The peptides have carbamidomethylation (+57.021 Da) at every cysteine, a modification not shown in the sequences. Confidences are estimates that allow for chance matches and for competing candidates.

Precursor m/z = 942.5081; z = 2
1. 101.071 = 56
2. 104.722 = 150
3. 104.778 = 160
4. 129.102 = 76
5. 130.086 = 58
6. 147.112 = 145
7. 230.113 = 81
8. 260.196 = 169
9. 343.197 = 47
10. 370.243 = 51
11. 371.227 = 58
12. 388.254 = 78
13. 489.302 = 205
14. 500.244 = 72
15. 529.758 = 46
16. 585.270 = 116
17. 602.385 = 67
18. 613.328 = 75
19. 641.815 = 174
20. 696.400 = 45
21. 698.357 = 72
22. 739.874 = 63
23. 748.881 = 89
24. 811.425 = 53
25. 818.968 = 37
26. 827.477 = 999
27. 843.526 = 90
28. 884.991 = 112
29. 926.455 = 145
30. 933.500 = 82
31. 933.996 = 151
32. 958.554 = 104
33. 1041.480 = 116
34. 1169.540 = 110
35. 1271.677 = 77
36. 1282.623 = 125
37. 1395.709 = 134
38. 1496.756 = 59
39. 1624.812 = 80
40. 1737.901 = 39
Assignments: y1 147.112, y2 260.196, y3 388.254, y4 489.302, y5 602.385, y7 843.526, y8 958.554, y11 1271.677, y14 2+ 827.477, y15 2+ 884.991, b4 500.244, b5 613.328, b7 811.425, b8 926.455, b9 1041.480, b10 1169.540, b10 2+ 585.270, b11 1282.623, b11 2+ 641.815, b12 1395.709, b12 2+ 698.357, b13 1496.756, b13 2+ 748.881, b14 1624.812, b15 1737.901, y1-H2O 129.102, y1-NH3 130.086, y3-H2O 370.243, y3-NH3 371.227, y14-NH3 2+ 818.968, b13-H2O 2+ 739.874, p-H2O 2+ 933.500, p-NH3 2+ 933.996, internal TQ 230.113, internal LTQ 343.197, imm. Q 101.071
Proposed peptide: DDLRLPTDDQLLTQIK - 0.99
Calculated monoisotopic mass: 1883.0000 Da
Intensity explained: 91%
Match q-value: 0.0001
Residues whose order the peaks leave open: L3-R4, P6-T7

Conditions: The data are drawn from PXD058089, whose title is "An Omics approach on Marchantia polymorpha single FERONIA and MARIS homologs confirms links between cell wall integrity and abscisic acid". Taxon: Marchantia polymorpha. The sample: run type: fraction series; material: thallus with rhizoids; pooled conditions: Tak-1, Tak-2, Mpfer-1, Mpmri-1; extract: strong cation exchange fractionation; fraction: SCX fraction 6. The digest was prepared with trypsin. Mass spectrometer Q Exactive Plus, fragmentation HCD.